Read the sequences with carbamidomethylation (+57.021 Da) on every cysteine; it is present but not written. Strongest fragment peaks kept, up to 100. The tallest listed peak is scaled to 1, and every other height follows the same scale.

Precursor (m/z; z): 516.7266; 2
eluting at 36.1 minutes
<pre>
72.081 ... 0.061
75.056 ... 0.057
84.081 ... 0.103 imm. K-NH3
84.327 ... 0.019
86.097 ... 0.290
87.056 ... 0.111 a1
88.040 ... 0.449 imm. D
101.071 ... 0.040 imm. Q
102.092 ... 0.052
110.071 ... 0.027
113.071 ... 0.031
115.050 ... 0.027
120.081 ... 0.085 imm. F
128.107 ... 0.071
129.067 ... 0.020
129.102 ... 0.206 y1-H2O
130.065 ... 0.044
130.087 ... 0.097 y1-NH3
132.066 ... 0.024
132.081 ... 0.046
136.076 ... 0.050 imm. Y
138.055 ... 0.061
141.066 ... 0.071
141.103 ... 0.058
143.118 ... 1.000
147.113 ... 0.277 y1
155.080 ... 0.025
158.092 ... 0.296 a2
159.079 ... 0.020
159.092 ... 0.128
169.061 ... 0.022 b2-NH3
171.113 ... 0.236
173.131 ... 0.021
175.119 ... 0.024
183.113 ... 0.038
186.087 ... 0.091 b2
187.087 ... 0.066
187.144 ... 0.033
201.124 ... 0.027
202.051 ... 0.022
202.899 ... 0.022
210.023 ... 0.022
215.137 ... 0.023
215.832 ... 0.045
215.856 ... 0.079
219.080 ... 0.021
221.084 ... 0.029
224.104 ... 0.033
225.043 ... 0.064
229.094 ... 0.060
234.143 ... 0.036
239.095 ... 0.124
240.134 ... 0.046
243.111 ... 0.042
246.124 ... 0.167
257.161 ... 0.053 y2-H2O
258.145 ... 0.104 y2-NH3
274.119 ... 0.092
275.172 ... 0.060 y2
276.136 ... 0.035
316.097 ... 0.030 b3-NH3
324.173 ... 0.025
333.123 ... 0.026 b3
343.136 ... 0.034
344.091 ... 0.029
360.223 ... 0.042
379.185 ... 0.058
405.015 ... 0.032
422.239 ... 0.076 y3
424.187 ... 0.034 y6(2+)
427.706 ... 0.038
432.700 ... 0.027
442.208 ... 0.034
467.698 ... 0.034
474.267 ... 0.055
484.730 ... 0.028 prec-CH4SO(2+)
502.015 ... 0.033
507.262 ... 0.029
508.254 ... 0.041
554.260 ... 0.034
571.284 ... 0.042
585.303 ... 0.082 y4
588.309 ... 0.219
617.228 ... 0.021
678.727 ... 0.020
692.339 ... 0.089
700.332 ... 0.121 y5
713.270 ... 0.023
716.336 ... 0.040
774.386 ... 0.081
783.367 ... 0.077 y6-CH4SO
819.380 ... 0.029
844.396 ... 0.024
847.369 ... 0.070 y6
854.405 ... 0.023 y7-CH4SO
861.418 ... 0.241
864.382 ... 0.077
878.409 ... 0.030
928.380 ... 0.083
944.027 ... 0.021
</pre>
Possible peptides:
1. NAM[+15.9949]DYFQK: confident, 99%
Modifications: oxidation on M3
Molecular formula: C45H65N11O15S
Calculated monoisotopic mass: 1031.4382 Da
Precursor error: +0.4 ppm
Share of listed intensity explained: 34%
Bond coverage: 6 of 7
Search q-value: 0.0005
Protein match: Exodeoxyribonuclease 1 (EXO1, P39875)
Measured neutral mass: 1031.439 Da

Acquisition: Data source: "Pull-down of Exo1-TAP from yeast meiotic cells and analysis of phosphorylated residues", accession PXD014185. Organism(s): Saccharomyces cerevisiae. The protease here was trypsin. Instrument: Q Exactive HF-X (fragmentation by HCD).